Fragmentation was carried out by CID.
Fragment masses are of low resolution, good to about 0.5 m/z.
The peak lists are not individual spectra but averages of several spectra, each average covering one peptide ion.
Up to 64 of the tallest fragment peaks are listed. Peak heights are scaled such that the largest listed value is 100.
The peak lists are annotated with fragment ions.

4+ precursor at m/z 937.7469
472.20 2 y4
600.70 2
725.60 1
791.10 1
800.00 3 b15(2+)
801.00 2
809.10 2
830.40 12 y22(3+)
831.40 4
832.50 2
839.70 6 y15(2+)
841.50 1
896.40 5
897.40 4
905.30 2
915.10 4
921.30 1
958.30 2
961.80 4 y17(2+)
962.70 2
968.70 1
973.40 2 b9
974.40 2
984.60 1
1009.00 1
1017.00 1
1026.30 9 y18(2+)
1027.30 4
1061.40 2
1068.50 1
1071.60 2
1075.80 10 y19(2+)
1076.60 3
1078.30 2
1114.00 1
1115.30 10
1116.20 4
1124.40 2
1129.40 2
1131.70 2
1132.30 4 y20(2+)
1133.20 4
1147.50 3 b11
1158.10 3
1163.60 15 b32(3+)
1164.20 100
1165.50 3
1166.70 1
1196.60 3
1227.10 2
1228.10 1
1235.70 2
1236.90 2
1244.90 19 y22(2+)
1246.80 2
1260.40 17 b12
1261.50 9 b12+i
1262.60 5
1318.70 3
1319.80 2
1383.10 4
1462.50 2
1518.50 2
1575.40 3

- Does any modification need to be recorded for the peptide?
  No modification to report.

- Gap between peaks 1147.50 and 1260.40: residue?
  That is a gap of 112.90, so it matches leucine or isoleucine (L/I) (residue mass 113.08).

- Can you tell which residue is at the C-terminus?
  Lysine, written K.

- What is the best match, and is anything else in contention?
  1. GSIMLDREASSLPQLVEMIADHQIETGLLKPDLK (0.99)

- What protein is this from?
  Electrogenic sodium bicarbonate cotransporter 1 (Slc4a4, Q9JI66), residues 168 to 201.